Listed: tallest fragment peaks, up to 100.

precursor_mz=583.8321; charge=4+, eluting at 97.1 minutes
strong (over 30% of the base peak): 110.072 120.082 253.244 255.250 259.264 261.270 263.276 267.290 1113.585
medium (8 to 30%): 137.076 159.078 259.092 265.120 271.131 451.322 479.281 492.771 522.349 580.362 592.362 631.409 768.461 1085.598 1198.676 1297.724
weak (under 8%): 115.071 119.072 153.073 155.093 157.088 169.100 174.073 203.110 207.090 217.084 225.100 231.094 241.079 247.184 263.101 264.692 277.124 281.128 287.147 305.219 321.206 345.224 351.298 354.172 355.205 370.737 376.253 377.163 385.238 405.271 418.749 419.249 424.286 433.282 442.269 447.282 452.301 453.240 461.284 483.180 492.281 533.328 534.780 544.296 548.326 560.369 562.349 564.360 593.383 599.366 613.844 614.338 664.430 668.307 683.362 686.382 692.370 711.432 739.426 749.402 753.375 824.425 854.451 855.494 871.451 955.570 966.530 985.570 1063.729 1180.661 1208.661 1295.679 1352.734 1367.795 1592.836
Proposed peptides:
- (tmtpro)-AALAHSEEIAATQAAAAK(tmtpro) - 99%
Mods: a TMTpro tag on the N-terminus and a TMTpro tag on K18
Error: -2.2 ppm
Share of listed intensity explained: 17%
Bonds covered: 14 of 17
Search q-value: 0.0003
Residues whose order the peaks leave open: A11-A14
Peak labels: 110.07: H immonium | 376.25: b1 | 419.25: b6-H2O++ | 447.28: b2 | 451.32: y1 | 492.77: b7++ | 522.35: y2 | 560.37: b3 | 593.38: y3 | 613.84: b9++ | 631.41: b4 | 664.43: y4 | 739.43: y12++ | 768.46: b5 | 855.49: b6 | 966.53: b7-H2O | 1113.59: b8 | 1208.66: b9-H2O | 1297.72: b10

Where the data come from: The sample originates from Cricetulus griseus. Sample conditions: run type: fraction series; strain: CHO-K1 GS; material: cells; extract: tryptic peptides, high pH reversed-phase fraction; fraction: fraction 2. Protease used: trypsin. Acquisition instrument: timsTOF Pro.